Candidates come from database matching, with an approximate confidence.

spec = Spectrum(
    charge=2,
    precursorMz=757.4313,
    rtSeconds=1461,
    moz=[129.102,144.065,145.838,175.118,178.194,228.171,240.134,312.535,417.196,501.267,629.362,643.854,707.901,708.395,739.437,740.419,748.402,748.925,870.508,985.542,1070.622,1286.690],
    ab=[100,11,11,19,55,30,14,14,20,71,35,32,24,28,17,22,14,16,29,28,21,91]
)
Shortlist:
1. VKSESLIQKPQEK 0.99
PTMs: none
Molecular formula: C66H116N18O22
Calculated mass: 1512.8512 Da
Cleavages seen: 6 of 12
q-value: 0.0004
Order taken from the database: S3-E4, S5-L6, I7-Q8, P10-K13
Fragment matches:
501.267 → y4
629.362 → y5
870.508 → y7
1070.622 → y9
1286.690 → y11
643.854 → y11^2
707.901 → y12^2
228.171 → b2
129.102 → y1-H2O
739.437 → b7-H2O
740.419 → b7-NH3
748.925 → p-NH3^2
417.196 → int. SESL

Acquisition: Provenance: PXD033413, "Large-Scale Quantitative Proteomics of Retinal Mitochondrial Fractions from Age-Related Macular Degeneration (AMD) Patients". Sample species: Homo sapiens. Experimental condition: material: retinal pigment epithelium, organelle-enriched fraction; clinical group: no AMD (Minnesota Grading System stage 1). Proteins were proteolysed with trypsin. The peptides were measured on Orbitrap Fusion Lumos.